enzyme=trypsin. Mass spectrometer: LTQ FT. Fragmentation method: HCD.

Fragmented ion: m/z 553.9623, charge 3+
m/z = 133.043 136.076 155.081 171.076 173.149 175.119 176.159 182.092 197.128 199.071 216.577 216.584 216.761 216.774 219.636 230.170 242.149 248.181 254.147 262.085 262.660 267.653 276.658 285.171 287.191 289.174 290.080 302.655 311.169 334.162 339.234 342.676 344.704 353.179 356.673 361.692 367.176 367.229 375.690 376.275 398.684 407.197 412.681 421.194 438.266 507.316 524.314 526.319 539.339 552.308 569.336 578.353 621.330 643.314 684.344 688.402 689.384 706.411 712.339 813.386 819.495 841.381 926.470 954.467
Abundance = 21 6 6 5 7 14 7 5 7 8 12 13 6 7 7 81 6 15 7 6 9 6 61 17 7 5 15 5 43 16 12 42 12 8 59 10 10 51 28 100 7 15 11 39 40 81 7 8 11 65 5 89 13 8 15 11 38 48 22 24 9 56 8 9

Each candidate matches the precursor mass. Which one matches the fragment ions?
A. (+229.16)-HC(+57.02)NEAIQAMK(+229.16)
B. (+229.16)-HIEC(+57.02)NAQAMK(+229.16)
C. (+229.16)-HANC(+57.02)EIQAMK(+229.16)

C

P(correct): 0.99
Assignments:
133.04 immonium C(cam)
219.64 b2 2+
230.17 cleaved tag
242.15 int. IQ
262.09 int. C(+57.02)E-CO
267.65 b3-H2O 2+
276.66 b3 2+
290.08 int. C(+57.02)E
339.23 a1
356.67 b4 2+
367.23 b1
376.28 y1
412.68 b5-NH3 2+
421.19 b5 2+
438.27 b2
507.32 y2
524.31 a3
552.31 b3
578.35 y3
684.34 a4
688.40 y4-H2O
689.38 y4-NH3
706.41 y4
712.34 b4
813.39 a5
819.50 y5
841.38 b5
926.47 a6
954.47 b6